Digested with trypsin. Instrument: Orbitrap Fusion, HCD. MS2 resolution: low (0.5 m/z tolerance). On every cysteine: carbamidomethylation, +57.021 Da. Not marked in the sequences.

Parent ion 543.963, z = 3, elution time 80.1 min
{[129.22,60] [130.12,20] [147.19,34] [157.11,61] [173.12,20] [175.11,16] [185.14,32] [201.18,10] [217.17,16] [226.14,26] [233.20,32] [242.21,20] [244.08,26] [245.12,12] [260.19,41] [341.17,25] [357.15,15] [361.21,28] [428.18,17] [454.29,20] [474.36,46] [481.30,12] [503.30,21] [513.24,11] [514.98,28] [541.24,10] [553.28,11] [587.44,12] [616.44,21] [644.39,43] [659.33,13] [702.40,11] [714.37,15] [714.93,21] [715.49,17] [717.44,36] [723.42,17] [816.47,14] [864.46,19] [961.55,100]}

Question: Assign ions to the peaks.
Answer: {"y1": 147.19, "y2": 260.19, "y4": 503.30, "y5": 616.44, "y6": 717.44, "y7": 864.46, "y8": 961.55, "y8++": 481.30, "y11++": 659.33, "y12++": 723.42, "y13+++": 514.98, "b2": 185.14, "b4": 428.18, "b5": 541.24, "y1-H2O": 129.22, "y2-H2O": 242.21, "y12-H2O++": 714.37, "a2": 157.11, "a5": 513.24}

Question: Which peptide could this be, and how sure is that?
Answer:
#1 SPQDLKPFTINELK (confidence 99%)

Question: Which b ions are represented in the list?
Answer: b2, b4 and b5.

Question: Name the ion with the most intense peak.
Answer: For m/z 961.55, the assignment is y8: the last 8 residues (PFTINELK), charge 1+.

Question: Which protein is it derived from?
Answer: 1-deoxy-D-xylulose-5-phosphate synthase (AB1Y20_016559, A0AB34ID38), residues 75 to 88.